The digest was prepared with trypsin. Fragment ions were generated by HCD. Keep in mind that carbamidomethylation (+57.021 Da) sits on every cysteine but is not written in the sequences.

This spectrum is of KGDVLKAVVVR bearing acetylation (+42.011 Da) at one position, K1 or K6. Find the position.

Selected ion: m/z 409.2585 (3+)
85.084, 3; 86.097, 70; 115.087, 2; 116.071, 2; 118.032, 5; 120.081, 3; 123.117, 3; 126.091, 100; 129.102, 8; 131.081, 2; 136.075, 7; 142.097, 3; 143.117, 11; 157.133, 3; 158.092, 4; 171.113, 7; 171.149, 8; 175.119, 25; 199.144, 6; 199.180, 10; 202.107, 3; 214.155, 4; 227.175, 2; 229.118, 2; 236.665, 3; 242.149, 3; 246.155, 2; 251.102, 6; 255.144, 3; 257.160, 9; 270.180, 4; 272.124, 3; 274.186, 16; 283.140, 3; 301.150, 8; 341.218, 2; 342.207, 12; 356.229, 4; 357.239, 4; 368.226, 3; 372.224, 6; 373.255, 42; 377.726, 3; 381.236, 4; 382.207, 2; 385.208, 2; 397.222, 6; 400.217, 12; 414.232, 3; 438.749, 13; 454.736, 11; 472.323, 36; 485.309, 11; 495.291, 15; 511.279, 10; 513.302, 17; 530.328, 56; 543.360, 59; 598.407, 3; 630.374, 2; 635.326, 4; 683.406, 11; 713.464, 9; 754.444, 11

The site that agrees with b4 at 400.217, b5 at 513.302 and y6 at 713.464 is K6 and not K1. So it is K6: KGDVLK[Acetyl]AVVVR.

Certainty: 0.90
Matched peaks:
y1	175.119
y2	274.186
y3	373.255
y4	472.323
y4²⁺	236.665
y5	543.360
y6	713.464
y6²⁺	357.239
b3	301.150
b4	400.217
b5	513.302
b6	683.406
b6²⁺	342.207
b7	754.444
b7²⁺	377.726
y1-NH3	158.092
y3-NH3	356.229
b3-H2O	283.140
b4-H2O	382.207
b5-H2O	495.291
a4	372.224
a5	485.309
internal AV	171.113
internal VV-CO	171.149
internal VV	199.144
internal K[Acetyl]A-CO	214.155
internal K[Acetyl]A	242.149
internal AVV	270.180
internal GDV	272.124
internal K[Acetyl]AV	341.218
internal GDVL	385.208
imm L/I	86.097
imm K(ac)-NH3	126.091
imm K(ac)	143.117